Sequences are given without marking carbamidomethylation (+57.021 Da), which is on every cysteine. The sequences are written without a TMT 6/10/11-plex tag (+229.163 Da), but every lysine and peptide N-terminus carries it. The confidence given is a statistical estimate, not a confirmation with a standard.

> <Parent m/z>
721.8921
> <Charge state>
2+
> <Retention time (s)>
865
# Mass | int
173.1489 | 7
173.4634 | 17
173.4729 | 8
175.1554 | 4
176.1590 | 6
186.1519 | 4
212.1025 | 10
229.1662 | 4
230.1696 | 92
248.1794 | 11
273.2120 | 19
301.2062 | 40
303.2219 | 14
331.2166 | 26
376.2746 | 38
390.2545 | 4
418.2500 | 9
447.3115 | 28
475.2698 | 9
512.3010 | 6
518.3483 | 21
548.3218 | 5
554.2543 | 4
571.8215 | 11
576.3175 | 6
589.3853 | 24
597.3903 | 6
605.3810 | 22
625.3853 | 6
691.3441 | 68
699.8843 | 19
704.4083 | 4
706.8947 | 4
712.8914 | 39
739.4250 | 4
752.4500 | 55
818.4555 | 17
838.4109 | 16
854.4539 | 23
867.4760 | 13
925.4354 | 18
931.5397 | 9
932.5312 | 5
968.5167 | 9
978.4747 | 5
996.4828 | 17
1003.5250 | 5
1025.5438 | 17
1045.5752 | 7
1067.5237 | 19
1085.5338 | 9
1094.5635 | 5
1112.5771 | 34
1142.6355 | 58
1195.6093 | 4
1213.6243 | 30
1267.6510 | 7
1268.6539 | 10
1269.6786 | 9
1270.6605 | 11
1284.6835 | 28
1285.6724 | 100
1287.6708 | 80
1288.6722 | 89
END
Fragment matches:
376.2746	y1+ +K
447.3115	y2+ +A
518.3483	y3+ +A
605.3810	y4+ +S
752.4500	y5+ +F
867.4760	y6+ +D
968.5167	y7+ +T
1025.5438	y8+ +G
1112.5771	y9+ +S
331.2166	b1+ +T
418.2500	b2+ +S
475.2698	b3+ +G
576.3175	b4+ +T
691.3441	b5+ +D
838.4109	b6+ +F
925.4354	b7+ +S
996.4828	b8+ +A
1067.5237	b9+ +A
1094.5635	y9-H2O+
978.4747	b8-H2O+
303.2219	a1+
390.2545	a2+
548.3218	a4+
712.8914	precursor-H2O++
230.1696	whole tag
Shortlist:
1) TSGTDFSAAK, 90%
Elemental formula: C57[13C]8H105N13[15N]2O21
Theoretical neutral mass: 1441.7819 Da
Backbone bonds with an ion: 9 of 9
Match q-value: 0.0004
Source protein: Endocytosis protein 3 (CTHT_0038390, G0S8K3)
Protein positions: 275-284
Taxon: Chaetomium thermophilum
Measured neutral mass: 1441.770 Da
Further peaks fit a co-eluting peptide: APNINDAAAK, charge 2, m/z 721.92; its peaks: b3+ 512.3010, y4+ 589.3853, b4+ 625.3853, y5+ 704.4083, b5+ 739.4250, y6+ 818.4555, b6+ 854.4539, y7+ 931.5397, y8+ 1045.5752, y9+ 1142.6355

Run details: The sample was obtained from Thermochaetoides thermophila. Sample conditions: strain: CGMCC 3.17990; material: mycelium; medium: CCM medium; time: 3 days growth; temperature: 30, 50 and 55 °C mixed in one TMT set; fraction: 2. Digested with trypsin. Acquisition details: instrument Q Exactive Plus, fragmentation HCD.